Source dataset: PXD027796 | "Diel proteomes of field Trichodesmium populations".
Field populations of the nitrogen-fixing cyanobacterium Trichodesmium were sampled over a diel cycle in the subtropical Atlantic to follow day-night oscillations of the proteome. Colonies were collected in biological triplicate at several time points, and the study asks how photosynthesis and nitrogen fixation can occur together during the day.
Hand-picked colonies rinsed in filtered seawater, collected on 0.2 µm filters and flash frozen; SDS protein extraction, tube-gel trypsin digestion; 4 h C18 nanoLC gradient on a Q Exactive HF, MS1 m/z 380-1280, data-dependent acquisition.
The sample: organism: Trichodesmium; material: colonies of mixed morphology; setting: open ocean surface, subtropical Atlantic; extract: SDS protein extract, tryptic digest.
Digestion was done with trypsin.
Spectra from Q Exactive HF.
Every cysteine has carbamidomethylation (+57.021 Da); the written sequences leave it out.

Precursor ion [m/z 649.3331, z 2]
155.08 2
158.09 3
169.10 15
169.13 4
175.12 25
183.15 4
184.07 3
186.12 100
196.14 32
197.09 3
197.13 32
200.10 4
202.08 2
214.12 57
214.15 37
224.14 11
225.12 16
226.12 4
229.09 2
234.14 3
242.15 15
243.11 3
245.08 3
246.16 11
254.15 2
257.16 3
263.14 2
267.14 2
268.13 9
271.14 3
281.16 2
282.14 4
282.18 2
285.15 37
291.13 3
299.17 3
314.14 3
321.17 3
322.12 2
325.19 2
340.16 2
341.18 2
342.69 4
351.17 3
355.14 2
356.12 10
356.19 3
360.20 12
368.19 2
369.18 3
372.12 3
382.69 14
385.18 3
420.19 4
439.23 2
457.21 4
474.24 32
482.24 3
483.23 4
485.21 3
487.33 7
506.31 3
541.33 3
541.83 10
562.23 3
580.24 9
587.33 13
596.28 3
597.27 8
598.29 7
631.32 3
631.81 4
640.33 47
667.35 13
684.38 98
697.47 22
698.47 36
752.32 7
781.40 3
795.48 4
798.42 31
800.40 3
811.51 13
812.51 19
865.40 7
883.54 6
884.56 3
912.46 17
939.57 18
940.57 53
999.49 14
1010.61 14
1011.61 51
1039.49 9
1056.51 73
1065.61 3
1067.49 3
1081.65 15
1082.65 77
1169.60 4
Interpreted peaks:
m/z 175.12: y1+ +R
m/z 246.16: y2+ +A
m/z 360.20: y3+ +N
m/z 474.24: y4+ +N
m/z 587.33: y5+ +L
m/z 684.38: y6+ +P
m/z 342.69: y6++
m/z 798.42: y7+ +N
m/z 912.46: y8+ +N
m/z 999.49: y9+ +S
m/z 1056.51: y10+ +G
m/z 1169.60: y11+ +L
m/z 242.15: b2+ +QL
m/z 299.17: b3+ +G
m/z 158.09: y1-NH3+
m/z 457.21: y4-NH3+
m/z 667.35: y6-NH3+
m/z 781.40: y7-NH3+
m/z 1039.49: y10-NH3+
m/z 224.14: b2-H2O+
m/z 225.12: b2-NH3+
m/z 281.16: b3-H2O+
m/z 282.14: b3-NH3+
m/z 368.19: b4-H2O+
m/z 369.18: b4-NH3+
m/z 482.24: b5-H2O+
m/z 596.28: b6-H2O+
m/z 597.27: b6-NH3+
m/z 214.15: a2+
m/z 640.33: precursor-H2O++
m/z 325.19: int NPL
m/z 439.23: int NNPL
Suggested sequence: QLGSNNPLNNAR
Confidence: 99%
PTMs: none; Elemental formula: C52H88N20O19; Monoisotopic mass: 1296.6535 Da; Precursor error: -1.4 ppm; Explained intensity: 40%; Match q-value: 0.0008; Observed mass: 1296.652 Da; Order taken from the database: none